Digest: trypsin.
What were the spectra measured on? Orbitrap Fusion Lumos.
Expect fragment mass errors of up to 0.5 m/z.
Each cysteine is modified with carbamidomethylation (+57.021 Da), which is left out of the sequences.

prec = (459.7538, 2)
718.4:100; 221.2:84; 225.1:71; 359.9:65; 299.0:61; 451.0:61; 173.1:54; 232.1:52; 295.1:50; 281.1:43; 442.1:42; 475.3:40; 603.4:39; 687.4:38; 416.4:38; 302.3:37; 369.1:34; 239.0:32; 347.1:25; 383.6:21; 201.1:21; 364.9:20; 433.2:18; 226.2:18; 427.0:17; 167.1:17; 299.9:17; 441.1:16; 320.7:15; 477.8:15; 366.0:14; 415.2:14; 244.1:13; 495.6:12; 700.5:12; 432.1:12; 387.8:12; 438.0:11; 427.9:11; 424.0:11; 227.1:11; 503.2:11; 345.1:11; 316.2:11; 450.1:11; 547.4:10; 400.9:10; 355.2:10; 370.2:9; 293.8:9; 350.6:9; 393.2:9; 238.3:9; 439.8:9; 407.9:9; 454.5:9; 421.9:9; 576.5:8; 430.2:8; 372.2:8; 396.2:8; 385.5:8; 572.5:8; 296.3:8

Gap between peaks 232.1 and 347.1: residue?
The observed gap, 115.0, agrees with the residue mass of aspartate (D), 115.0.

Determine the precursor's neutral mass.
Take the m/z, subtract 1.00728, multiply what remains by 2, and you get 917.493 Da.

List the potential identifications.
SLDKKDGR (0.99)

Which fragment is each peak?
718.4  y6
359.9  y6²⁺
451.0  precursor-H2O²⁺
173.1  a2
232.1  y2
475.3  y4
603.4  y5
687.4  b6
416.4  y7²⁺
302.3  y5²⁺
347.1  y3
201.1  b2
316.2  b3
238.3  y4²⁺
572.5  b5

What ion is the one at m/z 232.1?
The ion y2 gives the peak at m/z 232.1; it corresponds to the last 2 residues (GR), charge 1+.

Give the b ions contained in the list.
b2, b3, b5 and b6.

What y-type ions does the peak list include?
y2, y3, y4, y5, y6 and y7.